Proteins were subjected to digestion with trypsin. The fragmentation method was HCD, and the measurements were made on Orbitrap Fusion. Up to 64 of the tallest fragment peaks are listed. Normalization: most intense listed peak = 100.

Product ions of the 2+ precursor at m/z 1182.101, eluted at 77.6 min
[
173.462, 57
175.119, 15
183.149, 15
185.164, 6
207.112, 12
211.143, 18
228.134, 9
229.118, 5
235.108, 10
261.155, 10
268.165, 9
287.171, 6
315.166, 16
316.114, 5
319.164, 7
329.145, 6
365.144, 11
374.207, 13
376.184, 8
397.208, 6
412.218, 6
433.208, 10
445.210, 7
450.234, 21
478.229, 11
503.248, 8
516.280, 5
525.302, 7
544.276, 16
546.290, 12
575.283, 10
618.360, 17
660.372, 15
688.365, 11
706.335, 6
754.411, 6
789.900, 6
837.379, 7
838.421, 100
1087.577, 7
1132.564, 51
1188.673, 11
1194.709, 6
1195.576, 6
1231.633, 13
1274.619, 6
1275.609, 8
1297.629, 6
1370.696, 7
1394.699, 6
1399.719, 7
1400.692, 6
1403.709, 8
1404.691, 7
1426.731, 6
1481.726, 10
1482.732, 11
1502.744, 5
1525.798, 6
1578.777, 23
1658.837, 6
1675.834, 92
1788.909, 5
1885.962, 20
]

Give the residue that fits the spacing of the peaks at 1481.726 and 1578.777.
gap=97.051; residue=proline (P); residue mass=97.053

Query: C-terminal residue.
Arginine, written R.

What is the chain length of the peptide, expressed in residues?
It contains 22 residues.

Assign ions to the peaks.
* 175.119 = y1 +R
* 706.335 = y6
* 837.379 = y7 +M
* 1394.699 = y12
* 1481.726 = y13 +S
* 1578.777 = y14 +P
* 789.900 = y14++
* 1675.834 = y15 +P
* 838.421 = y15++
* 1788.909 = y16 +L
* 1885.962 = y17 +P
* 365.144 = b4
* 478.229 = b5 +L
* 575.283 = b6 +P
* 688.365 = b7 +L
* 1132.564 = b11
* 1231.633 = b12 +V
* 450.234 = a5
* 660.372 = a7
* 183.149 = LP-CO internal
* 211.143 = LP internal
* 228.134 = GGL internal
* 268.165 = GLP internal
* 315.166 = SGGL internal
* 445.210 = PPSY internal
* 544.276 = PPSYV internal
* 1482.732 = y13 isotope

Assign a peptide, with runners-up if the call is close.
YSGGLPLPPSYVPVVMSELSDR
How sure: very strong

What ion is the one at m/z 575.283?
It is b6 at m/z 575.283: the first 6 residues (YSGGLP), charge 1+.

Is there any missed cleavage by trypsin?
None.